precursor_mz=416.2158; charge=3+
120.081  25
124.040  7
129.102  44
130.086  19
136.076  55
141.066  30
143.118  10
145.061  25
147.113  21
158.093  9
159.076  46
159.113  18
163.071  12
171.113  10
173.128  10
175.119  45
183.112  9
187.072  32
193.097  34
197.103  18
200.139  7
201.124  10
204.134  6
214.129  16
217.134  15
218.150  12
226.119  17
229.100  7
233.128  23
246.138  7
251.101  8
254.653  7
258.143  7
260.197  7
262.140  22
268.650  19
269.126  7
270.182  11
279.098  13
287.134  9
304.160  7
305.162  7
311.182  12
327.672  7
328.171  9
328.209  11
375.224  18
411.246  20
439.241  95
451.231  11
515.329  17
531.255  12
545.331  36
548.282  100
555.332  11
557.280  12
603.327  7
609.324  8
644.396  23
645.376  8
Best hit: GRPQPYPFER
Match confidence: high
PTMs: none | Calculated monoisotopic mass: 1245.6255 Da | Source protein: Mitochondrial coenzyme A transporter SLC25A42 (Slc25a42, Q8R0Y8) | Position in protein: 220-229 | Taxon: Mus musculus | Termini: one end was not made by the enzyme
Peak identities:
548.282,y4
439.241,b4
136.076,Imm-Y
175.119,y1
120.081,Imm-F
411.246,a4
268.650,b5^2+
197.103,b2-17
226.119,y3^2+
214.129,b2
531.255,y4-17
311.182,b3
451.231,y3
287.134,y2-17
158.093,y1-17
304.160,y2

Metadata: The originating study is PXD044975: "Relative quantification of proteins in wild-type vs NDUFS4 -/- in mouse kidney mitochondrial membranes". The analysed material came from Mus musculus. Sample conditions: material: kidney mitochondrial membranes; genotype: wild type; health: healthy; time: age 4-5 weeks. Peptides were produced with trypsin as the protease. Acquisition details: instrument Q Exactive HF, fragmentation HCD.